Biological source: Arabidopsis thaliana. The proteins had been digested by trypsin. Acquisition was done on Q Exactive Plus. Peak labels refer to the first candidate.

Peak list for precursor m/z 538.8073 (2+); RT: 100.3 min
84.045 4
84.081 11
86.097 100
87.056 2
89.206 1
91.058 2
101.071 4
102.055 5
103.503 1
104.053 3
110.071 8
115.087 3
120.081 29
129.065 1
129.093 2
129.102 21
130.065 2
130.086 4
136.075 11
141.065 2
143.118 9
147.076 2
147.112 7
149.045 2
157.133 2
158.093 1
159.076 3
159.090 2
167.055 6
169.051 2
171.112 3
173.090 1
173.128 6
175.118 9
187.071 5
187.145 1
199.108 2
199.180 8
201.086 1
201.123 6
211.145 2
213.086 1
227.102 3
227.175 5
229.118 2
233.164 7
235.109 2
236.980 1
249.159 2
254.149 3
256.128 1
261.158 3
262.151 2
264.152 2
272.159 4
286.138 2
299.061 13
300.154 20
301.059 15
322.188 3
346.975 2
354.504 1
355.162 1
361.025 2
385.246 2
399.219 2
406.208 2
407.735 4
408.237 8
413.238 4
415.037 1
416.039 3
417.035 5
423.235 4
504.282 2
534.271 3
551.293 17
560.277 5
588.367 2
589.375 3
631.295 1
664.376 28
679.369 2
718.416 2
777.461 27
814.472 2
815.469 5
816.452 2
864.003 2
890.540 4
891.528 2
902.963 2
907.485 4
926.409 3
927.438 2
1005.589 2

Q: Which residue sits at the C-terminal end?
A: Arginine, R.

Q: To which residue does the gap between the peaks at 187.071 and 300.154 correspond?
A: The gap comes to 113.083. The residue that fits is leucine or isoleucine (L/I), residue mass 113.084.

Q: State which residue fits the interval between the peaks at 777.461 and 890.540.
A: Difference 113.079, in line with leucine or isoleucine (L/I) (residue mass 113.084).

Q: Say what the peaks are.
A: y1+ +R = 175.118, y2+ +F = 322.188, y3+ +T = 423.235, y4+ +Q = 551.293, y5+ +I = 664.376, y6+ +L = 777.461, y7+ +I = 890.540, b2+ +AD = 187.071, b3+ +I = 300.154, b4+ +L = 413.238, y1-NH3+ = 158.093, y3-NH3+ = 406.208, y4-NH3+ = 534.271, a2+ = 159.076, a3+ = 272.159, a4+ = 385.246, int IL-CO = 199.180, int DI-CO = 201.123, int IL = 227.175, int DI = 229.118, imm(Q-NH3) = 84.045, imm(L/I) = 86.097, imm(Q) = 101.071, imm(F) = 120.081

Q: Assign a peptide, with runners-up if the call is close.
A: ADILIQTFR (confidence 0.99)

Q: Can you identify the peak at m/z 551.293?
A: At m/z 551.293: y4+, corresponding to the last 4 residues (QTFR), charge 1+.

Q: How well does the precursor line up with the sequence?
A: The calculated m/z equals 538.8086; accordingly, the error equals -2.4 ppm.